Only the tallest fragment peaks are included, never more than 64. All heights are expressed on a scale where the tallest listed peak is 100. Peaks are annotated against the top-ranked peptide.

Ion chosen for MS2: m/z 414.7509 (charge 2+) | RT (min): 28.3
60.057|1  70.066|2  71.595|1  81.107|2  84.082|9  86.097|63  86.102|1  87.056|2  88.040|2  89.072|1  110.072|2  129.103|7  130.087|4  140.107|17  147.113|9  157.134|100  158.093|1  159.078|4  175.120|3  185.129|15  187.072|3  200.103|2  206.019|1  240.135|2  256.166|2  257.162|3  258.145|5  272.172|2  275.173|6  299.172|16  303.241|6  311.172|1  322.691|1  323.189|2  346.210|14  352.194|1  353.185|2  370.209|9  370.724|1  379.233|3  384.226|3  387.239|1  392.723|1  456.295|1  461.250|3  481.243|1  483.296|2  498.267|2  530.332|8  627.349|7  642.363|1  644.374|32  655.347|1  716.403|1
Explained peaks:
K-NH3 immonium 84.08
L/I immonium 86.10
N immonium 87.06
y1-H2O+ 129.10
y1-NH3+ 130.09
y1+ 147.11
a2+ 157.13
b2+ 185.13
int. AQ 200.10
int. K[Propionyl]A 256.17
y2-H2O+ 257.16
y2-NH3+ 258.15
y2+ 275.17
b3+ 299.17
y5++ 322.69
y3+ 346.21
int. NK[Propionyl]A 370.21
y6-NH3++ 370.72
y6++ 379.23
int. K[Propionyl]AQ 384.23
b4+ 483.30
int. NK[Propionyl]AQ 498.27
y4+ 530.33
y5-NH3+ 627.35
y5+ 644.37
ID: AINK[Propionyl]AQK
Estimated probability: 0.90
Bonds covered: 6 of 6
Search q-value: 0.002
Protein match: Histone H2B type 1-M (H2BC14, Q99879)
Residues: 18-24
Taxon: Homo sapiens
Measured neutral mass: 827.487 Da

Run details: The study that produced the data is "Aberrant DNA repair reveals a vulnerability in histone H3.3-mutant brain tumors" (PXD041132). The sample originates from Homo sapiens. Conditions of this sample: strain: U2OS; material: cells (histone gel bands from total extract). The digesting enzyme was trypsin. MS/MS on Q Exactive HF, fragmentation by HCD.